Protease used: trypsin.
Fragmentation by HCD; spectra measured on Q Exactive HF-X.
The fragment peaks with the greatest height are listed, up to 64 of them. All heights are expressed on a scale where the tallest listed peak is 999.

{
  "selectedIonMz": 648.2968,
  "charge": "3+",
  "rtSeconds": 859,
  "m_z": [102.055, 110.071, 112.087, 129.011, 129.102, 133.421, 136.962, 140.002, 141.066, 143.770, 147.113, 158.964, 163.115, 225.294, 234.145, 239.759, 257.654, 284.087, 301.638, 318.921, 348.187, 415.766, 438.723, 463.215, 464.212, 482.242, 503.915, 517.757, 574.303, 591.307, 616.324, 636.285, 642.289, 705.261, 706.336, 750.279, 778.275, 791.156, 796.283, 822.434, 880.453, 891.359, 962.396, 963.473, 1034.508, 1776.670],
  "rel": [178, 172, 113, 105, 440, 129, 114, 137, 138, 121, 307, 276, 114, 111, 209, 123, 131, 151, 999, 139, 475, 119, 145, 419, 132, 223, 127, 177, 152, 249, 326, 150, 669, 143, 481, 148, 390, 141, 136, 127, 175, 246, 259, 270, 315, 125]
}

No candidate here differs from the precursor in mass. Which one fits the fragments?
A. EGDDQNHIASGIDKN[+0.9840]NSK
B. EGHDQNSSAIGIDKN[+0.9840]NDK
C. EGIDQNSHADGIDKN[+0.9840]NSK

Option A: EGDDQNHIASGIDKN[+0.9840]NSK.

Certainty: 85%
Alternative assignments: EGDDQNHIASGIDKNN[+0.9840]SK (15%)
Ions assigned under the best match:
102.055	a1
110.071	immonium H
129.102	y1-H2O
147.113	y1
234.145	y2
284.087	b3-H2O
348.187	y3
438.723	y8++
463.215	y4
482.242	y9++
517.757	y10++
574.303	y11++
591.307	y5
642.289	precursor-H2O+++
706.336	y6
778.275	b7-H2O
796.283	b7
891.359	b8-H2O
962.396	b9-H2O
963.473	y9
1034.508	y10